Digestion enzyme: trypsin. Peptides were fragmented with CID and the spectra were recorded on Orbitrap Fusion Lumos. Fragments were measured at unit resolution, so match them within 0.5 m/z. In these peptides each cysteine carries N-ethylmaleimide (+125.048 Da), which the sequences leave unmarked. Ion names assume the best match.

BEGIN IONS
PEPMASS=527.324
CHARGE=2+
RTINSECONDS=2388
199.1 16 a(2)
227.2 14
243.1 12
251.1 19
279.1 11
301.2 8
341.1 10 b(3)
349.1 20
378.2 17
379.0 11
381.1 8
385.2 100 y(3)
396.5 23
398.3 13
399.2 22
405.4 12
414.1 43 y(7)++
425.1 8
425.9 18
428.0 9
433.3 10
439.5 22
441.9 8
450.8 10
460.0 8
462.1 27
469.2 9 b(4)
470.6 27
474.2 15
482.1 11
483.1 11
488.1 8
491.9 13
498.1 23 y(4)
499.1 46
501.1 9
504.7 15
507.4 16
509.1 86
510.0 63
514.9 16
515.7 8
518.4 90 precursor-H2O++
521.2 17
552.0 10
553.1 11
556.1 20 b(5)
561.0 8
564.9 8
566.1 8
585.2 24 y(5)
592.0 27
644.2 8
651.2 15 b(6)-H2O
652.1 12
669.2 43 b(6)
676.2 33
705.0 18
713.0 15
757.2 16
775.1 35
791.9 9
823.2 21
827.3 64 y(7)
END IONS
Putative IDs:
1. LINQSIPIR (prob. 0.99)
Modifications: none
Molecular formula: C47H84N14O13
Theoretical neutral mass: 1052.6342 Da
Explained intensity: 34%
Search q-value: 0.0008
Measured neutral mass: 1052.633 Da
Order not fixed by the main ion series: P7-R9